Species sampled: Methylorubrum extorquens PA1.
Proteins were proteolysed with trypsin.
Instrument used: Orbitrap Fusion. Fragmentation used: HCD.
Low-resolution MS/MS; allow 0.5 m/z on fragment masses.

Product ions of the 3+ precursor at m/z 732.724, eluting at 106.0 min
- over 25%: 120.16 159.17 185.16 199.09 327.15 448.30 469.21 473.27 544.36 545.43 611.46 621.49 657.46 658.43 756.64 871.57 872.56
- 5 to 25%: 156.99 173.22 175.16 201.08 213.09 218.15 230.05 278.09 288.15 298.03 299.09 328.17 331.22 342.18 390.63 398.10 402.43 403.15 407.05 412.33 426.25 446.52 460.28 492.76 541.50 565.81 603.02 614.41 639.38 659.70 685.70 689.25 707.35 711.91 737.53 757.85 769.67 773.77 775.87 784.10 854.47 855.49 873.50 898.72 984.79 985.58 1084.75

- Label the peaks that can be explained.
  y2 +AK at 218.15, y3 +L at 331.22, y4 +A at 402.43, y5 +A at 473.27, y6 +A at 544.36, y7 +L at 657.46, y8 +V at 756.64, y9 +D at 871.57, y10 +I at 984.79, y10(2+) at 492.76, y12(2+) +QE at 621.49, b2 +AS at 159.17, b6 at 639.38, b8 +NT at 854.47, b3-H2O at 288.15, b13-H2O(2+) at 711.91, a3 at 278.09, imm(F) at 120.16, y6 isotope at 545.43, y7 isotope at 658.43

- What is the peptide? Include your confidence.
  1. ASFGLYNTTQEIDVLAAALAK, very high, 99%

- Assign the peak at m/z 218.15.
  m/z 218.15 represents y2, namely the last 2 residues (AK), charge 1+.